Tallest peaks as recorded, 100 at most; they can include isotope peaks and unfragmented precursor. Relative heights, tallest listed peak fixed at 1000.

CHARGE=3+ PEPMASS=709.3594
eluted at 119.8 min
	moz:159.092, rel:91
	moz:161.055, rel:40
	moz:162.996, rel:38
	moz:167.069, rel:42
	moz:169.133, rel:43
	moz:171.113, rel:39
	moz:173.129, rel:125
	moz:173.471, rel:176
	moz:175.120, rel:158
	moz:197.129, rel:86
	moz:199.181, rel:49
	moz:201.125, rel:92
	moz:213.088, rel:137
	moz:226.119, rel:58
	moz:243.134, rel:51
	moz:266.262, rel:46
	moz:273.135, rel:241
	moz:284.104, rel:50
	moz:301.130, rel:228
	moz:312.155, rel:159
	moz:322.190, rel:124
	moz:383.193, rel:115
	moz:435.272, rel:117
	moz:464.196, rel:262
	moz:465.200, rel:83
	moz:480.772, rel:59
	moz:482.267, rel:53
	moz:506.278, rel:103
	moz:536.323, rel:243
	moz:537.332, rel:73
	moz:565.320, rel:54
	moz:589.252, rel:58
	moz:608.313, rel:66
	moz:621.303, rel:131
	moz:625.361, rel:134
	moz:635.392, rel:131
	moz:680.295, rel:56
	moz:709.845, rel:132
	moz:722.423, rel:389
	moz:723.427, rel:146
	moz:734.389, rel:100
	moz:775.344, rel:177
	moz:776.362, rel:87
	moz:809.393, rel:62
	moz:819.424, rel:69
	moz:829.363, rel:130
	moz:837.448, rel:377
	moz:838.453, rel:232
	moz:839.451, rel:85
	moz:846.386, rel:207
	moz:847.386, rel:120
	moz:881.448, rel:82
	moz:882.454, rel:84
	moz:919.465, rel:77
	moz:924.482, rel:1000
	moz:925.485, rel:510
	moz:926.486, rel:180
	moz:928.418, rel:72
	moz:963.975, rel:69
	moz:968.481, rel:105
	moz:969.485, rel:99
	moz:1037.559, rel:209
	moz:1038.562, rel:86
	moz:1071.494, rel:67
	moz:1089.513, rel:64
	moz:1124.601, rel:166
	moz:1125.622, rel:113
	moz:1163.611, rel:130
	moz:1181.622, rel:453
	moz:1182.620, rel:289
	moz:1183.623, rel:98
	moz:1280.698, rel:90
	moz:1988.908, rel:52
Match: NWYPDVAVGSLSDSVTIFR (prob. 99%)
PTMs: none
Chemical formula: C97H144N24O30
Precursor error: +3.9 ppm
Bond coverage: 15 of 18
Ion assignments: y1 175.120; y2 322.190; y3 435.272; y4 536.323; y5 635.392; y6 722.423; y7 837.448; y8 924.482; y9 1037.559; y10 1124.601; y11 1181.622; y12 1280.698; b2 301.130; b3 464.196; b6 775.344; b7 846.386; b10 1089.513; y11-H2O 1163.611; b2-NH3 284.104; b7-NH3 829.363; b8-NH3 928.418; b10-H2O 1071.494; a2 273.135; internal-VA 171.113; internal-SL-CO 173.129; internal-SL 201.125; internal-PD 213.088; internal-PDV 312.155; internal-PDVA 383.193; imm W 159.092; b3 isotope 465.200; y6 isotope 723.427; y7 isotope 838.453; y7 2nd isotope 839.451; b7 isotope 847.386; y8 isotope 925.485; y8 2nd isotope 926.486; y9 isotope 1038.562; y11 isotope 1182.620; y11 2nd isotope 1183.623

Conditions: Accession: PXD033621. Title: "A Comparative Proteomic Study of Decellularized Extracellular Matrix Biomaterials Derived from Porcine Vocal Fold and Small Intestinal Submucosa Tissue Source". The specimen is from Sus scrofa. The sample: material: vocal fold; treatment: decellularized. Digestion enzyme: trypsin. The experiment used Orbitrap Fusion as its mass spectrometer.